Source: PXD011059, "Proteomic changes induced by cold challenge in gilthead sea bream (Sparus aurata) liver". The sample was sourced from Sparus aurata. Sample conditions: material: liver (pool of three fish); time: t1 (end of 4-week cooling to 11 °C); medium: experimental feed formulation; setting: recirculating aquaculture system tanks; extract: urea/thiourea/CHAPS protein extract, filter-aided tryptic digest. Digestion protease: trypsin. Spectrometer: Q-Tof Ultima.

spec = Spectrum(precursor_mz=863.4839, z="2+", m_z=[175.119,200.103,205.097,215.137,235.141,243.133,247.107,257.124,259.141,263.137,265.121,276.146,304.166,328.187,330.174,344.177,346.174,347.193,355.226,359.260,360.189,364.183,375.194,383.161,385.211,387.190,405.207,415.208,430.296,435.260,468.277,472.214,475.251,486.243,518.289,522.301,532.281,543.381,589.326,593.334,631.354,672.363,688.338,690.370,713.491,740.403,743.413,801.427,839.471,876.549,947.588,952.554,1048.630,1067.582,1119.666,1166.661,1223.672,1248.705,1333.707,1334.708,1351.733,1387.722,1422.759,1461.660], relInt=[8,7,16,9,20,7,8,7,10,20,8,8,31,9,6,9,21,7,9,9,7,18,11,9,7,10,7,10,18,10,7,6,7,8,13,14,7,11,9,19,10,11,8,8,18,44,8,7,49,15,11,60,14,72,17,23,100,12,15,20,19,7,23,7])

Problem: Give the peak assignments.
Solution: 175.119 y1 +R, 522.301 y4 +SFI, 593.334 y5 +A, 740.403 y6 +F, 839.471 y7 +V, 952.554 y8 +I, 1067.582 y9 +D, 1166.661 y10 +V, 1223.672 y11 +G, 1351.733 y12 +Q, 1422.759 y13 +A, 205.097 b2 +FG, 304.166 b3 +V, 468.277 y8-NH3++, 1333.707 y12-H2O, 1334.708 y12-NH3, 200.103 int AQ, 257.124 int AQG, 328.187 int VDI, 475.251 int DIVF

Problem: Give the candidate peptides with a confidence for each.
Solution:
- FGVAQGVDIVFASFIR, 0.99

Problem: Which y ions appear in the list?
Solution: y1, y4, y5, y6, y7, y8, y9, y10, y11, y12 and y13.

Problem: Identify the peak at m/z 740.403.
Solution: Peak m/z 740.403 -> y6: the last 6 residues (FASFIR), charge 1+.

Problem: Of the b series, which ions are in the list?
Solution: b2 and b3.